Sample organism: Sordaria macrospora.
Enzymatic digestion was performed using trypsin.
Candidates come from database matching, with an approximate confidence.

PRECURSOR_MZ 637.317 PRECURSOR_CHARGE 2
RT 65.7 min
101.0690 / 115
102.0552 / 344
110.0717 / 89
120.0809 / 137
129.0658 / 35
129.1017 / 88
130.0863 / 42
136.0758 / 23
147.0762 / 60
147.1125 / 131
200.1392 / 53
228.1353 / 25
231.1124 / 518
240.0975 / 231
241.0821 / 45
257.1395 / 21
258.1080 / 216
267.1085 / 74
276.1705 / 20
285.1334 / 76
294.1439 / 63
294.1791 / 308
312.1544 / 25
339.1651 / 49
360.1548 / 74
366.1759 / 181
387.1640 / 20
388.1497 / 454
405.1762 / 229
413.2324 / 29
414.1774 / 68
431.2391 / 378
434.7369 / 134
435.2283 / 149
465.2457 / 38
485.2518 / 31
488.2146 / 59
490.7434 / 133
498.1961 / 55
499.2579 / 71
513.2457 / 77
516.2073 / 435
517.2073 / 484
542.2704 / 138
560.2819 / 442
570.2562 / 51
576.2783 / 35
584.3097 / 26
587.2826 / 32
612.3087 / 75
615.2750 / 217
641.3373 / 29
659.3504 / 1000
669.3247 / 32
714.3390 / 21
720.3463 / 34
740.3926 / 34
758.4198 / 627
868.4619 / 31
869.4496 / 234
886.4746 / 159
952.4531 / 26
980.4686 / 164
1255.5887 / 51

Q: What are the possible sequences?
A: [Gln->pyro-Glu]-QFEQVVEHFK
Confidence: 0.99
Next best: none close

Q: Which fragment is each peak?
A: 102.0552 imm(E), 110.0717 imm(H), 120.0809 imm(F), 129.1017 y1-H2O, 130.0863 y1-NH3, 147.1125 y1, 200.1392 internal-QV-CO, 228.1353 internal-QV, 231.1124 a2, 240.0975 internal-EQ-H2O, 257.1395 internal-HF-CO, 258.1080 internal-EQ, 267.1085 internal-EH, 276.1705 y2-H2O, 285.1334 internal-HF, 294.1791 y2, 360.1548 a3, 366.1759 internal-VEH, 387.1640 internal-FEQ-H2O, 388.1497 b3, 405.1762 internal-FEQ, 414.1774 internal-EHF, 431.2391 y3, 434.7369 y7-H2O++, 435.2283 y7-NH3++, 465.2457 internal-VVEH, 488.2146 a4, 498.1961 b4-H2O, 499.2579 y8-H2O++, 513.2457 internal-VEHF, 516.2073 b4, 542.2704 y4-H2O, 560.2819 y4, 587.2826 a5, 615.2750 b5, 641.3373 y5-H2O, 659.3504 y5, 714.3390 b6, 758.4198 y6, 868.4619 y7-H2O, 869.4496 y7-NH3, 886.4746 y7

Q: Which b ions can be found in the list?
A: b3, b4, b5 and b6.

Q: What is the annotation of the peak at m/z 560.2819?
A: The peak at m/z 560.2819 comes from y4, that is, the last 4 residues (EHFK), charge 1+.

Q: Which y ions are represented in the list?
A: y1, y2, y3, y4, y5, y6 and y7.

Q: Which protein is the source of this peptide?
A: UBC core domain-containing protein (SMACR_04345, A0A8S9A0L8), residues 313 to 322.